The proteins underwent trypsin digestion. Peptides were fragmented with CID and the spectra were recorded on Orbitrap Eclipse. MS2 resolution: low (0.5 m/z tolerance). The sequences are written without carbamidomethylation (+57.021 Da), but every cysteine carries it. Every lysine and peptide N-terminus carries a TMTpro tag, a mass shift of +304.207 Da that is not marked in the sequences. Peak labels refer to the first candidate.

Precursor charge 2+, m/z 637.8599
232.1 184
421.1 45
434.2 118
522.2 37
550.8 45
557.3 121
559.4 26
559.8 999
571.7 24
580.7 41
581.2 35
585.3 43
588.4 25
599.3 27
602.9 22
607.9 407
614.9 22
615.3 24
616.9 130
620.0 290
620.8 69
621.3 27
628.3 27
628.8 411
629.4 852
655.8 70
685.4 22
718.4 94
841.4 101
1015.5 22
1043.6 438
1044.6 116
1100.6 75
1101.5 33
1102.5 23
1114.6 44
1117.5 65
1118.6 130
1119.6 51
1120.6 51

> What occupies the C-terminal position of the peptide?
That is arginine (R).

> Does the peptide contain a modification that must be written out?
No, there is none to report.

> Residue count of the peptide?
9 residues long.

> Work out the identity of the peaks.
mz,ion
232.1,y2+ +GR
557.3,y5+ +PVE
841.4,y8+ +AGR
421.1,y8++
434.2,b1+ +E
718.4,b4+ +AGR
1043.6,b7+ +PVE
522.2,b7++
1100.6,b8+ +G
550.8,b8++
1015.5,a7+
628.8,parent-H2O++
1044.6,b7+ isotope
1101.5,b8+ isotope

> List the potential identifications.
* EAGRPVEGR, probability 0.98